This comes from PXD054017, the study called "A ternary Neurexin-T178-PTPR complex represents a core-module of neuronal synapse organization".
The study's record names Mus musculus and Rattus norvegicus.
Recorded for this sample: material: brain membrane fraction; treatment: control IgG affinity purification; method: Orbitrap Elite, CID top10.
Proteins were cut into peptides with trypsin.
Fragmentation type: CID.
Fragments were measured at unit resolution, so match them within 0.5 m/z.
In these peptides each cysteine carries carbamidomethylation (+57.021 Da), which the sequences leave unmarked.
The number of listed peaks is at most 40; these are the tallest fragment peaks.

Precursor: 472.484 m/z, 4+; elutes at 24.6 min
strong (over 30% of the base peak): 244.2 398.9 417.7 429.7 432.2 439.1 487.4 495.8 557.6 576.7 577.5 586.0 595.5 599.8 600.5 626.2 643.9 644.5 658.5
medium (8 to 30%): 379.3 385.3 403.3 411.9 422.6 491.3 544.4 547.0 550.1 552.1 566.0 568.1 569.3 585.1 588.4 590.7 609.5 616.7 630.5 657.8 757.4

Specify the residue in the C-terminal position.
Arginine (R)

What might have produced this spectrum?
(pyro)-QKYPHHATAIMGHQER (0.99)

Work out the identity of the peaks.
y3 at 432.2, y6 at 757.4, y10(2+) at 557.6, y11(3+) at 417.7, y13(3+) at 495.8, y14(3+) at 550.1, b3 at 403.3, b10(2+) at 566.0, b3-18 at 385.3, y5 or y11(2+) at 626.2

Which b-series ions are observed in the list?
b3 and b10.

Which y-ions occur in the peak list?
y3, y6, y10, y11, y13 and y14.

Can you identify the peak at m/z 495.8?
m/z 495.8 represents y13(3+), namely the last 13 residues (PHHATAIMGHQER), charge 3+.